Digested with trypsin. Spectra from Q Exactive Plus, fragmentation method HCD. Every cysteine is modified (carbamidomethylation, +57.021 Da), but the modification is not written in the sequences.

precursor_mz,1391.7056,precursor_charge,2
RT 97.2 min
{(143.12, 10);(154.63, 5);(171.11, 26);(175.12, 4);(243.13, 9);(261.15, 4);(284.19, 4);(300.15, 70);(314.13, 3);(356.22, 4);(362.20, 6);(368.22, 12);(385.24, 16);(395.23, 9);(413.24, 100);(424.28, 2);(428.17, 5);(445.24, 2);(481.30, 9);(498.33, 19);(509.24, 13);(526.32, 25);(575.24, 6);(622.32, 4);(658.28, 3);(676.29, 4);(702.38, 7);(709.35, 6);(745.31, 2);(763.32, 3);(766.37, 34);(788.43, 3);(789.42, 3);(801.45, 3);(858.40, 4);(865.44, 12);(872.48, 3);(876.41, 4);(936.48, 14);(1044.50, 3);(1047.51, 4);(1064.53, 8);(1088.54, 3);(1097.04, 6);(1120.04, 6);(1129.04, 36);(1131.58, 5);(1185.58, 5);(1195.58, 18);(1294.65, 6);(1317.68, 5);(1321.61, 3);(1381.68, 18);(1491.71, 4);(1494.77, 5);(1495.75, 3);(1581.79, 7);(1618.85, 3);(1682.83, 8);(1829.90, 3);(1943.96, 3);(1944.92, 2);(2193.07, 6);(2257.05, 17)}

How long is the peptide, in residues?
It has 26 residues.

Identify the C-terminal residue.
K, lysine.

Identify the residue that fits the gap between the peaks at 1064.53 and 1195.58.
The interval measures 131.05 and matches methionine (M), residue mass 131.04.

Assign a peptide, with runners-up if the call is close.
  GLELIPSENFTSLSVMQAVGSIM[+15.9949]TNK, probability 0.99

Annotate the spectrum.
413.24 -> b4; 300.15 -> b3; 1129.04 -> y21(2+); 766.37 -> y7; 171.11 -> b2; 526.32 -> b5; 498.33 -> a5; 1381.68 -> y13; 1195.58 -> y11; 385.24 -> a4; 936.48 -> y9; 509.24 -> y4; 865.44 -> y8; 143.12 -> a2; 243.13 -> internal LE; 395.23 -> b4-18; 1064.53 -> y10; 1682.83 -> y16; 1581.79 -> y15; 702.38 -> y7-64; 2193.07 -> y21-64; 575.24 -> internal PSENF; 1120.04 -> y21-18(2+); 709.35 -> y6; 1097.04 -> y21-64(2+); 1294.65 -> y12; 362.20 -> y3; 428.17 -> internal PSEN; 1494.77 -> y14; 1317.68 -> y13-64; 1131.58 -> y11-64; 1185.58 -> y22(2+); 622.32 -> y5; 676.29 -> internal PSENFT; 356.22 -> internal LEL; 261.15 -> y2; 1047.51 -> y10-17; 1829.90 -> y17; 872.48 -> y9-64; 314.13 -> internal PSE; 1943.96 -> y18; 801.45 -> y8-64; 1618.85 -> y16-64; 445.24 -> y4-64

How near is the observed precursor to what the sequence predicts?
theoretical_mz=1391.7037; error=+1.4 ppm.

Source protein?
Serine hydroxymethyltransferase (AXG93_3384s1220, A0A176WEH5), residues 83 to 108.

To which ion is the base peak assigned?
m/z 413.24 is labelled b4, which refers to the first 4 residues (GLEL), charge 1+.

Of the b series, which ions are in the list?
b2, b3, b4 and b5.